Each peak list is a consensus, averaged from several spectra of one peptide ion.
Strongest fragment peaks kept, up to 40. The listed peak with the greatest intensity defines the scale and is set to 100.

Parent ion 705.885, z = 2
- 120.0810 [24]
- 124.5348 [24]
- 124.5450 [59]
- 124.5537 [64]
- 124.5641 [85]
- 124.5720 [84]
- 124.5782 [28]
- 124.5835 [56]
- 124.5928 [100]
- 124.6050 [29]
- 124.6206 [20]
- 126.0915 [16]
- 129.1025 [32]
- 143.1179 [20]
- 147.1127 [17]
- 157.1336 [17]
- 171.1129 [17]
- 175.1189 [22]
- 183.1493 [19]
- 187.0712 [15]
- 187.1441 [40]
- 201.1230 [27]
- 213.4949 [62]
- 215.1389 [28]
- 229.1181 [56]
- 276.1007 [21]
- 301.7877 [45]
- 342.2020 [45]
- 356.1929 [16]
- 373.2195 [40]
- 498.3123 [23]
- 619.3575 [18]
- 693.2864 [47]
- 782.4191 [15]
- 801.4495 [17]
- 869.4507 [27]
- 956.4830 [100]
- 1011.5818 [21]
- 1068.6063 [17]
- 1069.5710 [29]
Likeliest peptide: IDIISSYFVPTR
Reliability: 99%
PTMs: none
Theoretical neutral mass: 1409.7555 Da
Explained intensity: 29%
Order taken from the database: I1-D2, F8-V9, P10-T11
Identified fragments: 120.0810 immonium F | 175.1189 y1 | 201.1230 a2 | 229.1181 b2 | 342.2020 b3 | 356.1929 y3-NH3 | 373.2195 y3 | 619.3575 y5 | 782.4191 y6 | 869.4507 y7 | 956.4830 y8 | 1069.5710 y9

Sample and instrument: The biological source of the sample is Escherichia coli. Fragmented by HCD.